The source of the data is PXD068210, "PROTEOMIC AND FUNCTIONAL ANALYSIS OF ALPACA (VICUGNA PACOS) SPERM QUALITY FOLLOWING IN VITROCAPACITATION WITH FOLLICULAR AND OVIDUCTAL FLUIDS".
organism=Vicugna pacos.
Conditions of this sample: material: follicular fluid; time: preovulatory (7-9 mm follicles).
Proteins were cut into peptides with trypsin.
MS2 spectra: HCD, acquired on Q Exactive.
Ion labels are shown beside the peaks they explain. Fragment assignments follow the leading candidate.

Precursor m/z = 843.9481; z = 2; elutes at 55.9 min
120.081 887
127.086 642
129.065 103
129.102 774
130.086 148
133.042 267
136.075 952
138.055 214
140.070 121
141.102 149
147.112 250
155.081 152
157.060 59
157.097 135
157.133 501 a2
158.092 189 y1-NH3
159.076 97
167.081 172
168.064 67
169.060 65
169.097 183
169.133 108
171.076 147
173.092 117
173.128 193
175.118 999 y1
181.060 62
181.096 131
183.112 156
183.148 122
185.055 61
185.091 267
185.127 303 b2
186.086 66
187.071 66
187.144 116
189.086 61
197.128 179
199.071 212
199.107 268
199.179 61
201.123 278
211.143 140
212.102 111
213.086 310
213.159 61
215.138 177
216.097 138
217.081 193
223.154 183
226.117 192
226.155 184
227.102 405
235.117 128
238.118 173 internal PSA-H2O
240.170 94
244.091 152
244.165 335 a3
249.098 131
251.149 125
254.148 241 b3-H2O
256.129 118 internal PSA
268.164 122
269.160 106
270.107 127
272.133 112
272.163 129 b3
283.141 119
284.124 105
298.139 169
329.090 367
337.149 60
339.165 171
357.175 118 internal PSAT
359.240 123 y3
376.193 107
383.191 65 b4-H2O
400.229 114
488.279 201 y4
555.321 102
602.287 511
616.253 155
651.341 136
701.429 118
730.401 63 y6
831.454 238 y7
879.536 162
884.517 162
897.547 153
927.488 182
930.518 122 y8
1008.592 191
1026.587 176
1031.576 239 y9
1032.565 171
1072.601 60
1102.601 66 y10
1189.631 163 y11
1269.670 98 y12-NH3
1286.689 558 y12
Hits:
  ALSEPSATVTIEELAR (prob. 99%)
Modifications: none
Formula: C72H123N19O27
Share of listed intensity explained: 25%
Bonds covered: 12 of 15
Taxon: Vicugna pacos
Precursor neutral mass: 1685.882 Da
Peptide ends: one end was not made by the enzyme
Stretches of unproven order: A1-L2, I11-E12, L14-A15